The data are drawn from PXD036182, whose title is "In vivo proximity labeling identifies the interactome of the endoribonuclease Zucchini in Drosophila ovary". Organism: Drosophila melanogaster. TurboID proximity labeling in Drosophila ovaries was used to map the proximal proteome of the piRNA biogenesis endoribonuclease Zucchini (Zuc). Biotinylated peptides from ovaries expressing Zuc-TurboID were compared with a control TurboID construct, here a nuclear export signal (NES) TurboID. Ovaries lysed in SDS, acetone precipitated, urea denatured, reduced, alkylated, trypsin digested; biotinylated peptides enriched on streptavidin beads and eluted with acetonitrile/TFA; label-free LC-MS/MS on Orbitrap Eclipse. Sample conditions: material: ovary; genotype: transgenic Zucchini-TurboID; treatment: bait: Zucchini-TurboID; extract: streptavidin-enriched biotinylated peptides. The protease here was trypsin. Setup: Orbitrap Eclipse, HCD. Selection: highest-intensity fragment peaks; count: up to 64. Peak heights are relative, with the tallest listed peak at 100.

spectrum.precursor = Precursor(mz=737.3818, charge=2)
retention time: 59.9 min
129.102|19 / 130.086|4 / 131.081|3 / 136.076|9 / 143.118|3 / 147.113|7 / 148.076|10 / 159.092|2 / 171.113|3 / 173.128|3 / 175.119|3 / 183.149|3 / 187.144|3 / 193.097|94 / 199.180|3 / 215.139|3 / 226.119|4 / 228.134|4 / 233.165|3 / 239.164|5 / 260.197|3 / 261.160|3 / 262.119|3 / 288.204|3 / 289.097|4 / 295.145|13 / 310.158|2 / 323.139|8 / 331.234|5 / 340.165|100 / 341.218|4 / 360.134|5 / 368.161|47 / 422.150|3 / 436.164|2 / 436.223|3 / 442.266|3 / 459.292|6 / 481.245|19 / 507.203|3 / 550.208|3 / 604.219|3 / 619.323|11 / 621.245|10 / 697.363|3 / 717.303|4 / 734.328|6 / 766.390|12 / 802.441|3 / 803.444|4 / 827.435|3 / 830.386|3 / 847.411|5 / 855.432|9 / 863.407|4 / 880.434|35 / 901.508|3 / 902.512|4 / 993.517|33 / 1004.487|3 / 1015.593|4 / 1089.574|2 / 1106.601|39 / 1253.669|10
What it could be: {"[Carbamidomethyl]-YFLINFC[Carbamidomethyl]QAIK": "very likely"}
Modifications: carbamidomethylation on the N-terminus and carbamidomethylation on C7; Theoretical neutral mass: 1472.7486 Da; Error: +0.3 ppm; Explained intensity: 79%; Protein: Eukaryotic translation initiation factor 3 subunit L (eIF3l, Q9VTU4); Neutral mass: 1472.749 Da; Residues the ladder does not order: none
Fragment matches:
mz,ion
340.165,a2
193.097,a1
368.161,b2
1106.601,y9
880.434,y7
993.517,y8
481.245,b3
129.102,y1-H2O
766.390,y6
619.323,y5
1253.669,y10
855.432,b6
136.076,immonium Y
147.113,y1
459.292,y4
360.134,C[Carbamidomethyl]QA internal
331.234,y3
130.086,y1-NH3
228.134,IN internal
863.407,y7-NH3
289.097,C[Carbamidomethyl]Q internal
341.218,LIN internal
422.150,NFC[Carbamidomethyl] internal
550.208,NFC[Carbamidomethyl]Q internal
260.197,y2
233.165,FL-CO internal
507.203,FC[Carbamidomethyl]QA internal
442.266,y4-NH3
261.160,FL internal
262.119,NF internal
1089.574,y9-NH3
436.164,FC[Carbamidomethyl]Q internal